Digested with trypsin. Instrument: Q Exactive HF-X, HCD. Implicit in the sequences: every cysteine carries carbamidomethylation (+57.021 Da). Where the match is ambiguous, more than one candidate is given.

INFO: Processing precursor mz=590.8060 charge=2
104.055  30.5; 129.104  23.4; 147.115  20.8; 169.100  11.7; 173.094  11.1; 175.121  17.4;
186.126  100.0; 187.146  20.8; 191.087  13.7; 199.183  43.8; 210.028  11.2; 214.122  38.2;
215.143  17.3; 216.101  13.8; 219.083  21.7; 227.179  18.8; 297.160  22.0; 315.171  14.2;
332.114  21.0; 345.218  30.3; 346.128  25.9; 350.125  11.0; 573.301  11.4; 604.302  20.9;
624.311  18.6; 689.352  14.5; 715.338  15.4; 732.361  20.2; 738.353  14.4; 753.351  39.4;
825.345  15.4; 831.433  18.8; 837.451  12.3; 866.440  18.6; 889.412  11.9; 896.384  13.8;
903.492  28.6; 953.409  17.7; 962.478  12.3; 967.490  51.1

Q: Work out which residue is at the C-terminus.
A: It is lysine (K).

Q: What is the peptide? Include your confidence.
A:
#1 NVTIETSAM(+15.99)AK (confident, 99%)

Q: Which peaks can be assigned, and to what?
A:
147.115  y1
624.311  y6
753.351  y7
866.440  y8
967.490  y9
214.122  b2
315.171  b3
129.104  y1-H2O
689.352  y7-CH4SO
903.492  y9-CH4SO
297.160  b3-H2O
186.126  a2
104.055  immonium M

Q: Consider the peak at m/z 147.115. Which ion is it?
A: m/z 147.115 is assigned as y1, that is, the last residue (K), charge 1+.